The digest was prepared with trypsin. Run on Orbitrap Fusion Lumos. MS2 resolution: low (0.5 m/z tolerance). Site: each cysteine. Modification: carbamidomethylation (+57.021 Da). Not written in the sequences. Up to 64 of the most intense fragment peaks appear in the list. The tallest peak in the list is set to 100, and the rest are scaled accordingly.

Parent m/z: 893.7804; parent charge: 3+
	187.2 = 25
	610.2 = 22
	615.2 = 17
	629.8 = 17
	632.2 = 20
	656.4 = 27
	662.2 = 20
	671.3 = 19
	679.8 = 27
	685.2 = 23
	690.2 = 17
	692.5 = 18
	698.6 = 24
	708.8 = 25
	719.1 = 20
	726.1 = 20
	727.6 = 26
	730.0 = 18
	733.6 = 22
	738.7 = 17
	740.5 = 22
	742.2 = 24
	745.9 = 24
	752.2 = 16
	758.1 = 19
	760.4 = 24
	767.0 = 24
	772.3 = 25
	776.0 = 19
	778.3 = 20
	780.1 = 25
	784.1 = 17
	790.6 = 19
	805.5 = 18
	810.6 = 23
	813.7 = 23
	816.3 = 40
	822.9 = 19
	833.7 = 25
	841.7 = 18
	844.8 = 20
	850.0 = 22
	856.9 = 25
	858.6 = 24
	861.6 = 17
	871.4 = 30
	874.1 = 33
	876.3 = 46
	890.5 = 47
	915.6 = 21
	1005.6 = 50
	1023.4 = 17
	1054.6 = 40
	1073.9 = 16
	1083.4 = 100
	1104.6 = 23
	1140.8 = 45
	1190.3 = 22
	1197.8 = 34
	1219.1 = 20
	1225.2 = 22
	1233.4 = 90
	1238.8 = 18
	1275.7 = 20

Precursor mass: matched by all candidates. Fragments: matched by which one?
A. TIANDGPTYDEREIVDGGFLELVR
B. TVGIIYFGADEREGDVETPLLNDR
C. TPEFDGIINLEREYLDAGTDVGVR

Choice A, TIANDGPTYDEREIVDGGFLELVR. Ion matches (b and y): 13 for A, 6 for B and 4 for C.

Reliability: 0.99
Fragment annotation: [(187.2, "a(2)"), (671.3, "y(17)(3+)"), (752.2, "y(13)(2+)"), (816.3, "y(14)(2+)"), (833.7, "y(7)"), (874.1, "y(15)(2+)"), (890.5, "y(8)"), (1005.6, "y(9)"), (1054.6, "y(18)(2+)"), (1083.4, "y(19)(2+)"), (1104.6, "y(10)"), (1140.8, "y(20)(2+)"), (1197.8, "y(21)(2+)"), (1233.4, "y(22)(2+)")]